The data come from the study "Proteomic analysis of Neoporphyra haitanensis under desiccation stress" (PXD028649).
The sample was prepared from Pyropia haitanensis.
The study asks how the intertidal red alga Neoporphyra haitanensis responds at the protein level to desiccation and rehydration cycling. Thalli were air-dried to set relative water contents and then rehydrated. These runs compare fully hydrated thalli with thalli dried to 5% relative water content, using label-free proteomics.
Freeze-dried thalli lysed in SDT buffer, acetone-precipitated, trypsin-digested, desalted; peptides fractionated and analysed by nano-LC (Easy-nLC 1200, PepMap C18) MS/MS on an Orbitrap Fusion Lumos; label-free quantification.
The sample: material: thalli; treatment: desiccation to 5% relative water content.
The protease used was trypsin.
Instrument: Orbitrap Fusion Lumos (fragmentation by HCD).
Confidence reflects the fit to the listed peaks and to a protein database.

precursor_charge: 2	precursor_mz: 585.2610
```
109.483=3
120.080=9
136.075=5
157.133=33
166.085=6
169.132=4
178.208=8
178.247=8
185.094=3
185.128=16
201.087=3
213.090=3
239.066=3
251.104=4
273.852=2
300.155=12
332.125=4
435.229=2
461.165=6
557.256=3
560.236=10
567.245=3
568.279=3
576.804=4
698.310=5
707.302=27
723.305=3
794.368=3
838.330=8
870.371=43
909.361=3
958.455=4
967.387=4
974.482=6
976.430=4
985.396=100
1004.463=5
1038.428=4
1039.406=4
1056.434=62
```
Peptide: IADYFVESGF plus a sodium ion in place of a proton (+21.982 Da), site not determined
Confidence: highly likely
From protein: Uncharacterized protein (I4F81_010283, A0ACC3CD80); Neutral mass: 1168.507 Da
Explained peaks: 120.08 is Imm-F; 136.08 is Imm-Y; 157.13 is a2; 166.09 is y1; 185.13 is b2; 239.07 is int. E[+21.9819]S; 300.16 is b3; 461.17 is y4; 560.24 is y5; 707.30 is y6; 870.37 is y7; 967.39 is y8-H2O; 985.40 is y8; 1038.43 is y9-H2O; 1056.43 is y9